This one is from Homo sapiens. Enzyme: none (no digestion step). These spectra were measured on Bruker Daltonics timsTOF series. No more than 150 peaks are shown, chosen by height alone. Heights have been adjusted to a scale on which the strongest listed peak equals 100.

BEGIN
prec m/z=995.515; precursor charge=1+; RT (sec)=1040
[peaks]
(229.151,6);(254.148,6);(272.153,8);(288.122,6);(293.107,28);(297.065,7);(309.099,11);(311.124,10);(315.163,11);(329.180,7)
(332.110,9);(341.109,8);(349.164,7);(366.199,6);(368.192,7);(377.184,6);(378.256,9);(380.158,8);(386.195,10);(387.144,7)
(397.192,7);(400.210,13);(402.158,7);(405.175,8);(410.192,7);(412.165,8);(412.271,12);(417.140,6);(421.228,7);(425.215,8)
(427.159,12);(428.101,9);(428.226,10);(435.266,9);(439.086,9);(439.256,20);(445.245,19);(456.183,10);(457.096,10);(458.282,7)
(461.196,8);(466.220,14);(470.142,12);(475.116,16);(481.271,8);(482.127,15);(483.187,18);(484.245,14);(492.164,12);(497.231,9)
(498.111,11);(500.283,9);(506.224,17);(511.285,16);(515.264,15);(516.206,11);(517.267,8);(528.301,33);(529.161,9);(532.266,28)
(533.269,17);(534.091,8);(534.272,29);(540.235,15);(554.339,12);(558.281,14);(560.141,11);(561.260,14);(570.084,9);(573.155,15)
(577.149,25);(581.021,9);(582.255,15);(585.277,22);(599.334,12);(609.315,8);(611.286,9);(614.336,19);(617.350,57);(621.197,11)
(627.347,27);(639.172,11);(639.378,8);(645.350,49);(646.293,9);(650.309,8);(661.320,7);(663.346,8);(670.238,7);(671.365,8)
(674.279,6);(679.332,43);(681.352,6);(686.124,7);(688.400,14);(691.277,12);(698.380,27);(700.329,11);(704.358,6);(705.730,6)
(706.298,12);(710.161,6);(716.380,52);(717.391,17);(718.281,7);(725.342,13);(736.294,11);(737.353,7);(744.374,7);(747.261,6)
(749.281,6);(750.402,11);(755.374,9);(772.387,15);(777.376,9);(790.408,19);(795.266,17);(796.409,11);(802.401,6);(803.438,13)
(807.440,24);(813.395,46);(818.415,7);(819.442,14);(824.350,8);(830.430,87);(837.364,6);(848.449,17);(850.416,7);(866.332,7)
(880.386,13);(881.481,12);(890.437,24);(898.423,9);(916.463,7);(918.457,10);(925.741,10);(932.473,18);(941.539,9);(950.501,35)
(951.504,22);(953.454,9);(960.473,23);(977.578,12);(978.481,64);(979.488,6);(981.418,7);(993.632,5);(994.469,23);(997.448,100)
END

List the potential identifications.
STKQSIANF
Estimated probability: 0.99

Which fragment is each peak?
  254.148 internal SIA-H2O
  272.153 internal SIA
  329.180 internal QSI
  386.195 internal SIAN
  400.210 internal QSIA
  445.245 b4
  532.266 b5
  533.269 b5+i
  617.350 a6
  627.347 b6-H2O
  645.350 b6
  661.320 y6-H2O
  679.332 y6
  688.400 a7
  698.380 b7-H2O
  716.380 b7
  717.391 b7+i
  790.408 y7-NH3
  807.440 y7
  813.395 b8-NH3
  830.430 b8
  978.481 parent-NH3
  979.488 parent-NH3+i

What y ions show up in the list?
y6 and y7.